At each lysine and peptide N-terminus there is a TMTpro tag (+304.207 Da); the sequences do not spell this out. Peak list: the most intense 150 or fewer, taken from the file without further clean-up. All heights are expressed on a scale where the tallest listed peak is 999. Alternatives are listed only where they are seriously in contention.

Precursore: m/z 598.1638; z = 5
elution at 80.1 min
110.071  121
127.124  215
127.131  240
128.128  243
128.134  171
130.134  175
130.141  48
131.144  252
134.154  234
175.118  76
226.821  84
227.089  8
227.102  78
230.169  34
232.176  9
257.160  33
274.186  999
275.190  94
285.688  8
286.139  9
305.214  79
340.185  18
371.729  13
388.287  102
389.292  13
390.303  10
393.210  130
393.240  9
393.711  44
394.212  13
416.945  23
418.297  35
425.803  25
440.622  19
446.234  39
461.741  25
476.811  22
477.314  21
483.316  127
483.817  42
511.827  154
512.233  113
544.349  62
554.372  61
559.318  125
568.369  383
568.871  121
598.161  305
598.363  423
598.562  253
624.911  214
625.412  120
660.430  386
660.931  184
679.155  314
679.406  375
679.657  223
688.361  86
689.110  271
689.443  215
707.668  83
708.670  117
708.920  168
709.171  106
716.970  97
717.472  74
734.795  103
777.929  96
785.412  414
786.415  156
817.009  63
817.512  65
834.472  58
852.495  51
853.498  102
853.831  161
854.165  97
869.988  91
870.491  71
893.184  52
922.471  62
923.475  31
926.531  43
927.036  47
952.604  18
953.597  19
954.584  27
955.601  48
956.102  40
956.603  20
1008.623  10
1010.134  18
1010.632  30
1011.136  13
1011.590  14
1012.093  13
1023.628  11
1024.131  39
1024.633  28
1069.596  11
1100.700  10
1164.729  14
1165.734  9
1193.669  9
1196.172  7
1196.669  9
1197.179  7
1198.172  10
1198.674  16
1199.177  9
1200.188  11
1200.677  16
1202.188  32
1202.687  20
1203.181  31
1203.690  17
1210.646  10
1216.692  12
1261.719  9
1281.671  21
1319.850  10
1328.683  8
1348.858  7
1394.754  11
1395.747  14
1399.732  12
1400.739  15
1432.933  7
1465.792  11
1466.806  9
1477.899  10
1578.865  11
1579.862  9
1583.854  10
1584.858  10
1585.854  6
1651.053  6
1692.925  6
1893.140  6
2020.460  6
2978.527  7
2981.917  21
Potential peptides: {"LKDGLLAIAEKHPEIGDVR": "secure"}
Elemental formula: C116[13C]21H231N29[15N]6O37; Monoisotopic mass: 2985.7797 Da; Mass error: +1.0 ppm; Share of listed intensity explained: 73%; Bond coverage: 16 of 18; Neutral mass: 2985.783 Da
Marked peaks:
* 110.071 = imm H
* 127.124 = reporter
* 127.131 = reporter
* 128.128 = reporter
* 128.134 = reporter
* 130.134 = reporter
* 130.141 = reporter
* 131.144 = reporter
* 134.154 = reporter
* 175.118 = y1
* 227.102 = internal PE
* 257.160 = y2-NH3
* 274.186 = y2
* 275.190 = y2 13C
* 286.139 = internal DGL
* 305.214 = whole tag
* 340.185 = internal PEI
* 390.303 = a1
* 393.210 = y7^2
* 393.711 = y7^2 13C
* 394.212 = y7^2 13C2
* 418.297 = b1
* 425.803 = b2^2
* 446.234 = y4
* 461.741 = y8^2
* 483.316 = b3^2
* 483.817 = b3^2 13C
* 511.827 = b4^2
* 512.233 = internal PEIGD
* 559.318 = y5
* 568.369 = b5^2
* 568.871 = b5^2 13C
* 598.161 = prec^5
* 598.363 = prec^5 13C
* 598.562 = prec^5 13C2
* 624.911 = b6^2
* 625.412 = b6^2 13C
* 660.430 = b7^2
* 660.931 = b7^2 13C
* 688.361 = y6
* 689.110 = b11^3
* 689.443 = b11^3 13C
* 716.970 = b8^2
* 717.472 = b8^2 13C
* 734.795 = b12^3
* 777.929 = y11^2
* 785.412 = y7
* 786.415 = y7 13C
* 817.009 = b10^2
* 817.512 = b10^2 13C
* 834.472 = y12^2
* 869.988 = y13^2
* 870.491 = y13^2 13C
* 922.471 = y8
* 923.475 = y8 13C
* 926.531 = y14^2
* 927.036 = y14^2 13C
* 1011.590 = y16^2
* 1012.093 = y16^2 13C
* 1319.850 = b7
* 1432.933 = b8
* 1465.792 = y10-H2O
* 1466.806 = y10-H2O 13C

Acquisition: The enzyme used for digestion was trypsin. Which instrument? Orbitrap Fusion Lumos.